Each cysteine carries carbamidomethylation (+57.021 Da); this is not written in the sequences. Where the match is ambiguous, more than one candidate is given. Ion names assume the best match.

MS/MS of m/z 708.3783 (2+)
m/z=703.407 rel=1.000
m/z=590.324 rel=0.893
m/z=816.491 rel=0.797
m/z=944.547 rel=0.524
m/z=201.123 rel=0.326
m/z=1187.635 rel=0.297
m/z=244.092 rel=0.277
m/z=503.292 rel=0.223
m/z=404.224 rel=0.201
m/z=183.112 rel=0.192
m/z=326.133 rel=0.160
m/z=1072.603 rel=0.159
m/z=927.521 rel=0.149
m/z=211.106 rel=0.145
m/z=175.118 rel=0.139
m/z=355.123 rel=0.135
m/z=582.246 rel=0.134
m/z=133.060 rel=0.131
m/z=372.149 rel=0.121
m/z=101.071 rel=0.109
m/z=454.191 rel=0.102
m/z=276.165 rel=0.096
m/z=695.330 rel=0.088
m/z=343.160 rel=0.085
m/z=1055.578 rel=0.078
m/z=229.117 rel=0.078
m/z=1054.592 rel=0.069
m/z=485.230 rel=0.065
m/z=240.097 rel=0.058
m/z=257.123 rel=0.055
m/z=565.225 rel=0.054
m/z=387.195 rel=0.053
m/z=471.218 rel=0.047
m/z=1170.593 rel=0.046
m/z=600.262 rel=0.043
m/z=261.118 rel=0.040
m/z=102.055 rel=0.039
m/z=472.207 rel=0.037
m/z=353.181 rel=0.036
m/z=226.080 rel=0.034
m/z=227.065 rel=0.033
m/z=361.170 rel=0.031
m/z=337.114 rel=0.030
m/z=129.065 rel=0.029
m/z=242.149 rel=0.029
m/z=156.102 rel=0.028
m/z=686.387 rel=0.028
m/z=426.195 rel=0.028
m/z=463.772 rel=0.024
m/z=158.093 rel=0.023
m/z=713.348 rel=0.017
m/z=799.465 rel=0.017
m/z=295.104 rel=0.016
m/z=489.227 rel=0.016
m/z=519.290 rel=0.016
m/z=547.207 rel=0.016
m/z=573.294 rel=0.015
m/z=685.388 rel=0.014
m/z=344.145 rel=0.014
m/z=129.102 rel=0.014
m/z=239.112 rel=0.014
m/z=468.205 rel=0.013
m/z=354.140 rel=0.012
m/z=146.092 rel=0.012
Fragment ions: 175.118 y1+ +R | 276.165 y2+ +T | 404.224 y3+ +Q | 503.292 y4+ +V | 590.324 y5+ +S | 703.407 y6+ +L | 816.491 y7+ +L | 944.547 y8+ +Q | 1072.603 y9+ +Q | 1187.635 y10+ +D | 229.117 b2+ +EV | 344.145 b3+ +D | 472.207 b4+ +Q | 600.262 b5+ +Q | 713.348 b6+ +L | 158.093 y1-NH3+ | 387.195 y3-NH3+ | 573.294 y5-NH3+ | 685.388 y6-H2O+ | 686.387 y6-NH3+ | 799.465 y7-NH3+ | 927.521 y8-NH3+ | 463.772 y8-H2O++ | 1054.592 y9-H2O+ | 1055.578 y9-NH3+ | 1170.593 y10-NH3+ | 211.106 b2-H2O+ | 326.133 b3-H2O+ | 454.191 b4-H2O+ | 582.246 b5-H2O+ | 695.330 b6-H2O+ | 102.055 a1+ | 201.123 a2+ | 242.149 internal-QL | 244.092 internal-DQ | 257.123 internal-QQ | 343.160 internal-VDQ | 372.149 internal-DQQ | 471.218 internal-VDQQ | 485.230 internal-DQQL | 101.071 immonium Q
Sequences that fit:
1. EVDQQLLSVQTR (0.99)
Formula: C59H102N18O22
Precursor mass error: +0.3 ppm
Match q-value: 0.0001
Organism: Homo sapiens
Order not shown by the fragments: E1-V2

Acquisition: Taxon: Homo sapiens. Sample conditions: strain: peripheral blood mononuclear cells; material: whole cell lysate; extract: affinity pull-down on immobilised UNC0965 (biotinylated UNC0638). Peptides were generated by digestion with trypsin. The instrument in this experiment was Q Exactive. The software merged each recognised isotope cluster into one peak at charge 1.